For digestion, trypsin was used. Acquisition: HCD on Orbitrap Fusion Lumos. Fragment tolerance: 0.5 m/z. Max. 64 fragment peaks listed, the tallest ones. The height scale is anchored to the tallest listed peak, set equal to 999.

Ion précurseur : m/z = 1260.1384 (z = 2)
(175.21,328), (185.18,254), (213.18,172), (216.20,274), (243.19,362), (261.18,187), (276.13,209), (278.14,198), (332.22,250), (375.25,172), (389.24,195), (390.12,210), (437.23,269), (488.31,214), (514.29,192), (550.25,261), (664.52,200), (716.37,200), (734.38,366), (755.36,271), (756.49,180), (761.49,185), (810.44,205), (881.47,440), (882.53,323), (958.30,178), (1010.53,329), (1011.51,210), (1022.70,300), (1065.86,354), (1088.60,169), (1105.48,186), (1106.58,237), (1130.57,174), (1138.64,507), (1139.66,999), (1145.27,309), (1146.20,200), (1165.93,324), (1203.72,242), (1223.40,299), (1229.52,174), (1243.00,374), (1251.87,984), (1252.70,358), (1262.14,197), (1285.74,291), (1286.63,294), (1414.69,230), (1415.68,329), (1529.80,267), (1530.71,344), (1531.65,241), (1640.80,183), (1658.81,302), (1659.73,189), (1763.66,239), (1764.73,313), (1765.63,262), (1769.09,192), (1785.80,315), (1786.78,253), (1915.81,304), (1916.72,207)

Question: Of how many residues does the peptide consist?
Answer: The peptide is 20 residues long.

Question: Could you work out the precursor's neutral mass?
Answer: 2518.262 Da [(m/z − 1.00728) × 2].

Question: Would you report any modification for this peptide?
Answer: Negative.

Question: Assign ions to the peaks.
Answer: y1 = 175.21 | y3 = 437.23 | y4 = 550.25 | y6 = 810.44 | y7 = 881.47 | y8 = 1010.53 | y9 = 1138.64 | y10 = 1285.74 | y11 = 1414.69 | y12 = 1529.80 | y14 = 1785.80 | y15(2+) = 958.30 | y17(2+) = 1065.86 | y19(2+) = 1203.72 | b2 = 243.19 | b3 = 390.12 | b6 = 734.38 | b9 = 1105.48 | b12(2+) = 755.36 | y13-NH3 = 1640.80 | b6-H2O = 716.37 | b9-NH3 = 1088.60 | y8 M+1 = 1011.51 | y10 M+1 = 1286.63 | y14 M+1 = 1786.78

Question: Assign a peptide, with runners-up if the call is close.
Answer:
1) IEFSKEQQDEFKEAFLLFDR | highly likely, 90%

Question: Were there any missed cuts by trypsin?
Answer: The number of missed sites is 2: after K5 and K12.